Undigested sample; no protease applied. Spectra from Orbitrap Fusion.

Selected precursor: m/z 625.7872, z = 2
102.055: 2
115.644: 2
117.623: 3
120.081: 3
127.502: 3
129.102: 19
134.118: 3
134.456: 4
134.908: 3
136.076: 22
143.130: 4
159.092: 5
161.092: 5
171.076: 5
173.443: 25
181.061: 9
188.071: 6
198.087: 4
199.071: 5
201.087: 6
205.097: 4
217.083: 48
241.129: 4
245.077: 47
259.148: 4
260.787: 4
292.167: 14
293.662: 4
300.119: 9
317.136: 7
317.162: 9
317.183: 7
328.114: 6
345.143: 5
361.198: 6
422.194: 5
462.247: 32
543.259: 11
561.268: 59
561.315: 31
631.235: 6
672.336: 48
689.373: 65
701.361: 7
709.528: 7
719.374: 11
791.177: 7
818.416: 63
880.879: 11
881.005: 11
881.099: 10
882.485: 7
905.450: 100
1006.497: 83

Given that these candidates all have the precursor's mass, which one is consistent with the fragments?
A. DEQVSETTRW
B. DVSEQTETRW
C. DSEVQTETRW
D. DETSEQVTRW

Select D (DETSEQVTRW). Matched b and y fragment ions: 5 for A, 3 for B, 3 for C and 9 for D.

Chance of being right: 0.99
Peak labels: y7 (905.450); y8 (1006.497); y5 (689.373); y6 (818.416); a2 (217.083); b2 (245.077); y3 (462.247); y4 (561.315); b3-H2O (328.114); y2 (361.198); int(SEQ) (345.143); imm. W (159.092); y1 (205.097); imm. E (102.055)